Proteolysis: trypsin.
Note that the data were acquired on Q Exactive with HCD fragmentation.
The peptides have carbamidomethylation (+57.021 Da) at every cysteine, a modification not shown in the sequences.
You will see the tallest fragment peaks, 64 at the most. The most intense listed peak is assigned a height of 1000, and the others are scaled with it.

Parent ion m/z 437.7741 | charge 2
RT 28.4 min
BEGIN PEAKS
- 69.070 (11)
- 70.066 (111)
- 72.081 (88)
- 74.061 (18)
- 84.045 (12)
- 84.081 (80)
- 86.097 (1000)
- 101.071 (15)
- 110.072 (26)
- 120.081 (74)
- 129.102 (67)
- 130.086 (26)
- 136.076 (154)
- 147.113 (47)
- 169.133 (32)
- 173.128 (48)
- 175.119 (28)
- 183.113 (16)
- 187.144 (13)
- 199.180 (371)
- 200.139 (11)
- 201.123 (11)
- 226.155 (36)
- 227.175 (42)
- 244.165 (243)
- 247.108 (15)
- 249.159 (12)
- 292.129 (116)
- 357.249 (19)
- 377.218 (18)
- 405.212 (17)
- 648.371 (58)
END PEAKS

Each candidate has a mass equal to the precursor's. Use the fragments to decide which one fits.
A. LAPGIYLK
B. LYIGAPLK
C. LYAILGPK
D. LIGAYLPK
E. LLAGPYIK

LIGAYLPK, candidate D. Ion matches (b and y): 1 for A, 2 for B, 2 for C, 5 for D and 3 for E.

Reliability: confident, 98%
Fragment assignments: immonium P at 70.066 | immonium K-NH3 at 84.081 | immonium L/I at 86.097 | y1-H2O at 129.102 | y1-NH3 at 130.086 | immonium Y at 136.076 | y1 at 147.113 | a2 at 199.180 | y2-H2O at 226.155 | b2 at 227.175 | y2 at 244.165 | internal GAY at 292.129 | y3 at 357.249 | internal IGAY at 405.212 | y6 at 648.371